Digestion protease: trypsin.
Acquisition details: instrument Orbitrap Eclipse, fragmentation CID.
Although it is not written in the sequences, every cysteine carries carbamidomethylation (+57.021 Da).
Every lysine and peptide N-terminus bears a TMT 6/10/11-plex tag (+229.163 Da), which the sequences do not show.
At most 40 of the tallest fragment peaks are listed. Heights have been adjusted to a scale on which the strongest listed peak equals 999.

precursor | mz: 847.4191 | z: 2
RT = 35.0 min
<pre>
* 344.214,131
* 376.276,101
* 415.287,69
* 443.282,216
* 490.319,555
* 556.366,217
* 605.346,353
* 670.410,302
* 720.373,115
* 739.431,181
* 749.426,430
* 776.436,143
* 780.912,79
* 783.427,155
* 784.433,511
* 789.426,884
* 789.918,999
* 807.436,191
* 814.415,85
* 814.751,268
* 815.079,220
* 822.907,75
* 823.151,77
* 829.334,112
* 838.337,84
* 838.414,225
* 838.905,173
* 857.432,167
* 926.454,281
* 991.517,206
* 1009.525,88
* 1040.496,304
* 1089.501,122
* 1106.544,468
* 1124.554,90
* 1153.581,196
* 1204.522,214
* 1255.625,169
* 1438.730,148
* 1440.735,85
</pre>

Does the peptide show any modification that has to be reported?
Yes, list phosphorylation on S5.

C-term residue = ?
Lysine (K).

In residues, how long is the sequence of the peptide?
Its length is 10 residues.

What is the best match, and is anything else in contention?
NVINS(+79.97)HDDNK (prob. 99%)

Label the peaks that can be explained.
y2 490.32, b8-H3PO4 1106.54, y3 605.35, y7-H3PO4 1040.50, b4 670.41, y6-H3PO4 926.45, prec-H2O 2+ 838.41, b3 556.37, b2 443.28, b8 1204.52, b7-H3PO4 991.52, y8-H3PO4 1153.58, b5-H3PO4 739.43, prec-NH3 2+ 838.91, y5 857.43, b1 344.21, b7 1089.50, y4 720.37, y1 376.28, a2 415.29

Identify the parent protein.
Uncharacterized protein (PF3D7_1237500, Q8I548), residues 1465 to 1474.

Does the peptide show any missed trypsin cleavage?
No missed cleavages.

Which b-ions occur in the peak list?
b1, b2, b3, b4, b7 and b8.